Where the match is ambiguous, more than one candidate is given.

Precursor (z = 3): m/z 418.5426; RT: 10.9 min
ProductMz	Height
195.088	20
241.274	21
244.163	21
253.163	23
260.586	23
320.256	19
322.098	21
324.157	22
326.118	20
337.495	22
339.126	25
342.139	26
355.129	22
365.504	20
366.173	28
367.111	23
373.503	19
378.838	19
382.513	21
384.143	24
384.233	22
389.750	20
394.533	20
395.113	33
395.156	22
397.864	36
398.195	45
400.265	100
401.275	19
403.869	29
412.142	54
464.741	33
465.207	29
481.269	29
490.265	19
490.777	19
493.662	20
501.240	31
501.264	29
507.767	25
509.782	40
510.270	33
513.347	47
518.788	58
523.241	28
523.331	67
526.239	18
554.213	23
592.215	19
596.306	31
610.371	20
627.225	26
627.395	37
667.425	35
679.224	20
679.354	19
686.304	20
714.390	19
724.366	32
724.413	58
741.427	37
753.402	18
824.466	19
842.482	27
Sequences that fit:
1. [Carbamidomethyl]-C[Carbamidomethyl]GHTNNLRPK - 0.65
2. C[Carbamidomethyl]GH[Carbamidomethyl]TNNLRPK - 0.25
The fragments leave the site open.
Source protein: Ubiquitin-ribosomal protein eL40 fusion protein (UBA52, P62987)
Species: Homo sapiens
Assignments under the best match:
- 244.163: y2 +PK
- 400.265: y3 +R
- 513.347: y4 +L
- 627.395: y5 +N
- 741.427: y6 +N
- 842.482: y7 +T
- 518.788: y9++ +GH
- 412.142: b3 +[Carbamidomethyl]-C[Carbamidomethyl]GH
- 627.225: b5 +TN
- 610.371: y5-NH3
- 724.413: y6-NH3
- 824.466: y7-H2O
- 481.269: y8-H2O++
- 509.782: y9-H2O++
- 510.270: y9-NH3++
- 384.143: a3
- 384.233: int(NLR)

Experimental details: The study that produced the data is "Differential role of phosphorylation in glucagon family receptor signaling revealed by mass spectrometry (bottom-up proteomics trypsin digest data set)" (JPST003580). organism=Homo sapiens. Sample conditions: strain: FreeStyle 293-F; material: cells; treatment: glucagon (1-29); dose: 1 µM; time: 10 min. Proteolytic enzyme: trypsin.